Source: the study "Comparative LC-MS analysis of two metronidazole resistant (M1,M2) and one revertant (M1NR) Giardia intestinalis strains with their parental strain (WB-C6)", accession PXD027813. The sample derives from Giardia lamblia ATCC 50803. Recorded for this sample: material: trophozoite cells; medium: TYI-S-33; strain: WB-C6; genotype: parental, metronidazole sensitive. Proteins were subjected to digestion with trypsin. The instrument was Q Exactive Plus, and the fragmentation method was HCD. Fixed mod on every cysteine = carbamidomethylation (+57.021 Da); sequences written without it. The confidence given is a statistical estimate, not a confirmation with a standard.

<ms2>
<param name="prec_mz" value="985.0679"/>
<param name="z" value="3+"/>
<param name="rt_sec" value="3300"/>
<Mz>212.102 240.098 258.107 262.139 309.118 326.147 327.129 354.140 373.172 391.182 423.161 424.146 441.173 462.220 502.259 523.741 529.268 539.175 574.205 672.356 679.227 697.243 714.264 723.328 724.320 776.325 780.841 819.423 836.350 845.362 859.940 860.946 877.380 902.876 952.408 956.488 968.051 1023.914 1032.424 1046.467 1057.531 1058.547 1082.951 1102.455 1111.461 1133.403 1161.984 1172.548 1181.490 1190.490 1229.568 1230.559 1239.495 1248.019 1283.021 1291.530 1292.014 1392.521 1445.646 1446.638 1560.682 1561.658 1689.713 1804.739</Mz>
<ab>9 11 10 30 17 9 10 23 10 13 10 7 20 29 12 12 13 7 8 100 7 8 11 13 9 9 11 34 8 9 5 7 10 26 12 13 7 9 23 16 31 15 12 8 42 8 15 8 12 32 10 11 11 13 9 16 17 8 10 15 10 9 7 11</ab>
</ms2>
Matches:
1. EGANSDGTGTCVDEN[Deamidated]GCGNTHFPIAEDK - 0.60
2. EGANSDGTGTCVDENGCGN[Deamidated]THFPIAEDK - 0.40
The site of the modification is ambiguous.
Precursor neutral mass: 2952.182 Da
Identified fragments under the best match: 672.356 = y6 | 1111.461 = y20^2 | 819.423 = y7 | 1190.490 = y22^2 | 1057.531 = y9 | 262.139 = y2 | 462.220 = y4 | 902.876 = y16^2 | 1032.424 = y18^2 | 354.140 = b4-18 | 441.173 = b5-18 | 1291.530 = y24^2 | 1446.638 = y13 iso1 | 1161.984 = y21^2 | 956.488 = y8 | 1248.019 = y23^2 | 723.328 = y13^2 | 529.268 = y9^2 | 391.182 = y3 | 952.408 = y17^2 | 1181.490 = y22-18^2 | 1082.951 = y19^2 | 1804.739 = y16 | 714.264 = b8-18 | 1239.495 = y23-17^2 | 240.098 = b3-18 | 780.841 = y14^2 | 373.172 = y3-18 | 258.107 = b3 | 1445.646 = y13 | 1560.682 = y14 | 845.362 = y15^2 | 1283.021 = y24-17^2 | 1023.914 = y18-17^2 | 1102.455 = y20-18^2 | 574.205 = b6 | 836.350 = y15-18^2 | 1689.713 = y15